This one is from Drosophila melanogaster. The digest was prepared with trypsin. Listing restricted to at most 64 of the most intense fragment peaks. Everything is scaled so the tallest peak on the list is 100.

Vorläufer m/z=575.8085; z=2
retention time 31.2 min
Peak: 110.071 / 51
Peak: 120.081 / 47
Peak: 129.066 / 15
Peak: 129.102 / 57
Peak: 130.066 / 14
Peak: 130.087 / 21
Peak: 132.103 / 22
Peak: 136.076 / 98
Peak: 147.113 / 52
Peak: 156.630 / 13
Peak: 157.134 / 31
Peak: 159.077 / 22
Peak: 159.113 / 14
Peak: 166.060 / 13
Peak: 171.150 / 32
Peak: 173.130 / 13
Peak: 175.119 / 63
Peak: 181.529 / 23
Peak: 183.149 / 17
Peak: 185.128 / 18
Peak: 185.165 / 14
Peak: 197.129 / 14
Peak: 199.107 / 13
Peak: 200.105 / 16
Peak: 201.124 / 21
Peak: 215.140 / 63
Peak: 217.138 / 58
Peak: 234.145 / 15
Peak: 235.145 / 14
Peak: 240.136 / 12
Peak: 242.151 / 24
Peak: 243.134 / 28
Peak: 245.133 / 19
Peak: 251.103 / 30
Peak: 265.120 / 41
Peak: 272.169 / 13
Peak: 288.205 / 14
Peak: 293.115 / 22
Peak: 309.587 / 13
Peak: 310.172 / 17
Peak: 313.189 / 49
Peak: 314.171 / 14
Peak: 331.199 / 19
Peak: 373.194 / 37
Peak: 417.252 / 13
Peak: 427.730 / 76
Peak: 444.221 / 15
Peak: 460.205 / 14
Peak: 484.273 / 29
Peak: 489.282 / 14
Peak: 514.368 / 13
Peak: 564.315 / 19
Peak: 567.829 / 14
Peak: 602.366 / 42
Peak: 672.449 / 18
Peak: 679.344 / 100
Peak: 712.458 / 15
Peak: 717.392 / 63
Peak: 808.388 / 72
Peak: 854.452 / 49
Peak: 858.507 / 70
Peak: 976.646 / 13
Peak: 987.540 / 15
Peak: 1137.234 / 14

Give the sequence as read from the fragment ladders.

A neutral mass of 1149.602 Da follows from the precursor at m/z 575.8085 with charge 2+.

y series, C-terminal end first, starting from the mass of water plus a proton (19.018):
y1 175.119: +156.101 = R
y2 288.205: +113.086 = L/I
y4 514.368: +226.163 = possibly L/I + L/I
y6 672.449: +158.081 = tentatively A + S, or G + T, order unknown
y8 858.507: +186.058 = tentatively A + D, or E + G, order unknown
y9 987.540: +129.033 = E
From the final y ion to the full peptide (MH+): 163.07 = Y

These singly charged ions give only part of the sequence: YE<186.058><158.081><226.163>LR. I and L are not distinguished.

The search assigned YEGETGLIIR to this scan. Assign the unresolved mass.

186.058: GE, 186.064 by calculation
158.081: TG, 158.069 by calculation
226.163: LI, 226.168 by calculation
Calculated mass 1149.603 Da; observed 1149.602 Da.

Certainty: near certain
Fragment annotation: 136.08 imm(Y); 175.12 y1; 265.12 a2; 288.21 y2; 293.12 b2; 514.37 y4; 672.45 y6; 858.51 y8; 987.54 y9